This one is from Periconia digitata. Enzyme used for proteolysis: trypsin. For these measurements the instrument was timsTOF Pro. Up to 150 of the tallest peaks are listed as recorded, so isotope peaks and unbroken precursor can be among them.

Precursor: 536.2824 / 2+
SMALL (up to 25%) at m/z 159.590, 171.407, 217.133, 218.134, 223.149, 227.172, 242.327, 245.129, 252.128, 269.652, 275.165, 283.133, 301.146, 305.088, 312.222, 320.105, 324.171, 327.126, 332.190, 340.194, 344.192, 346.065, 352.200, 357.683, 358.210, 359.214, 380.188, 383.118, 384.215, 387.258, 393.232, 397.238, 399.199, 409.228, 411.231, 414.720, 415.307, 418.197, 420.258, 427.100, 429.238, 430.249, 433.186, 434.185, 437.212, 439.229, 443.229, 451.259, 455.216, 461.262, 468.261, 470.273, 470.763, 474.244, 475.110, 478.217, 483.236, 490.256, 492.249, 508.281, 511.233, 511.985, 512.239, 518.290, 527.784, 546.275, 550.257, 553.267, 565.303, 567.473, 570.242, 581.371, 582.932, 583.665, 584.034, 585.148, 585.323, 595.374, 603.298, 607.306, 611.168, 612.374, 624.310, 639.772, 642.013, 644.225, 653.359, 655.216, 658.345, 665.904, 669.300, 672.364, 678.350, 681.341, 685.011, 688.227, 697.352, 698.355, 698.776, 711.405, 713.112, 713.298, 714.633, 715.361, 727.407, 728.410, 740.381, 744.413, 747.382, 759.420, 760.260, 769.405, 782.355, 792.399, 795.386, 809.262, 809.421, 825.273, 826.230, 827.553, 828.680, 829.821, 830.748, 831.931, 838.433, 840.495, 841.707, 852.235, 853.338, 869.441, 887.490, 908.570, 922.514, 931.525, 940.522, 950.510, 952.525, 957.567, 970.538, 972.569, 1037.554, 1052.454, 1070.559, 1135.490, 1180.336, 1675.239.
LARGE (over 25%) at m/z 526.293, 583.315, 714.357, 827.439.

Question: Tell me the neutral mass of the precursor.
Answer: (m/z − 1.00728) × 2 = 1070.550 Da.

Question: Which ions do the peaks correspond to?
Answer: y3 +AGK 275.165; y4 +G 332.190; y5 +P 429.238; y6 +P 526.293; y7 +G 583.315; y8 +M 714.357; y8 2+ 357.683; y9 +L 827.439; y10 +I 940.522; y10 2+ 470.763; b2 +MI 245.129; b3 +L 358.210; b5 +MG 546.275; b7 +PP 740.381; a2 217.133; internal IL 227.172; internal PPGAG 380.188; a2 13C 218.134; b3 13C 359.214; y8 13C 715.361

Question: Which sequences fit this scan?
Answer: MILMGPPGAGK
Confidence: confident, 99%

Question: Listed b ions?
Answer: b2, b3, b5 and b7.

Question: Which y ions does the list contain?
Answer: y3, y4, y5, y6, y7, y8, y9 and y10.

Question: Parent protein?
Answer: Adenylate kinase (ADK1, A0A9W4UA43), residues 117 to 127.